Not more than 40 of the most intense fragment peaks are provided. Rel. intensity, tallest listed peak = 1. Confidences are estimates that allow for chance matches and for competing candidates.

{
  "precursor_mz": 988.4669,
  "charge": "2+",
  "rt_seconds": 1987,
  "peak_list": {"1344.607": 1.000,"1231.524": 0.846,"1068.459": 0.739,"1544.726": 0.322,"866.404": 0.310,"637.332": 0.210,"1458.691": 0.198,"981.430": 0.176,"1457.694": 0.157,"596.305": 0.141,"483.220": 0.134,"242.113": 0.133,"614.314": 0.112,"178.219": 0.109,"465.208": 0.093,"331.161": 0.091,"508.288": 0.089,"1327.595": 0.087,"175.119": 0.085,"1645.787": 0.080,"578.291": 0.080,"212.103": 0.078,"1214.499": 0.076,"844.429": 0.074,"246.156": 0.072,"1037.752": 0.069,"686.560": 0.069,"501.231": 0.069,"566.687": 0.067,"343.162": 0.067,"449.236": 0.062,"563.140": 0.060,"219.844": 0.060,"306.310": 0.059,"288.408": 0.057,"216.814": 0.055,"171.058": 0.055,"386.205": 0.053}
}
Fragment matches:
y1: 175.119
b3-H2O: 212.103
y2: 246.156
b4: 331.161
b6-H2O: 501.231
y4: 508.288
b7-H2O: 614.314
y5: 637.332
y7: 866.404
y8: 981.430
y9: 1068.459
y10-NH3: 1214.499
y10: 1231.524
y11: 1344.607
y12: 1457.694
y12 isotope: 1458.691
y13: 1544.726
What it could be: {"ATGTTSILYSDNDEYVAR": "99%"}
Modified residues: none
Explained intensity: 74%
Measured neutral mass: 1974.919 Da
Stretches of unproven order: A1-T4, N12-D13, Y15-V16

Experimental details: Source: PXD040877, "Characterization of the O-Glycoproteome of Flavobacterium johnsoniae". Biological source: Flavobacterium johnsoniae UW101. Recorded for this sample: strain: UW101; extract: SDS-PAGE gel bands, trypsin digest. Proteins were subjected to digestion with trypsin. Tandem mass spectra were obtained on Orbitrap Fusion Lumos.